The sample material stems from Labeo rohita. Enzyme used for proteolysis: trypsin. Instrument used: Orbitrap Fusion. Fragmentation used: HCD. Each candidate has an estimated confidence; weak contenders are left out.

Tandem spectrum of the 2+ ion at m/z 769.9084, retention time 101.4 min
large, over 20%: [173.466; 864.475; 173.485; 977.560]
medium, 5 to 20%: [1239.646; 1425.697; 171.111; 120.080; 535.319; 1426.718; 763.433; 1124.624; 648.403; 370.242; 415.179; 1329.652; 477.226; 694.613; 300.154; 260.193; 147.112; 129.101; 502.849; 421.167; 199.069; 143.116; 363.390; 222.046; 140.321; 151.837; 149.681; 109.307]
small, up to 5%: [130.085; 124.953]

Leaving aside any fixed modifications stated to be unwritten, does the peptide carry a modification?
No, there is none to report.

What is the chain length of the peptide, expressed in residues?
The peptide has 13 residues.

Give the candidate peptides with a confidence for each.
IGEDFLTDLFQLK (confidence 99%)

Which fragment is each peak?
  147.112 y1 +K
  260.193 y2 +L
  535.319 y4 +FQ
  648.403 y5 +L
  763.433 y6 +D
  864.475 y7 +T
  977.560 y8 +L
  1124.624 y9 +F
  1239.646 y10 +D
  171.111 b2 +IG
  300.154 b3 +E
  415.179 b4 +D
  129.101 y1-18
  130.085 y1-17
  370.242 y3-18
  143.116 a2
  120.080 F immonium

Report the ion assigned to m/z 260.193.
mz=260.193; ion=y2; description=the last 2 residues (LK), charge 1+

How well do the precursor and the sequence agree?
Using the theoretical m/z of 769.9087, one obtains an error of -0.4 ppm.

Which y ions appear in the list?
y1, y2, y4, y5, y6, y7, y8, y9 and y10.

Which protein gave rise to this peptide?
Alpha-1,4 glucan phosphorylase (H4Q32_010959, A0ABQ8LXA3), residues 508 to 520; it is shared, with other genes numbering 1.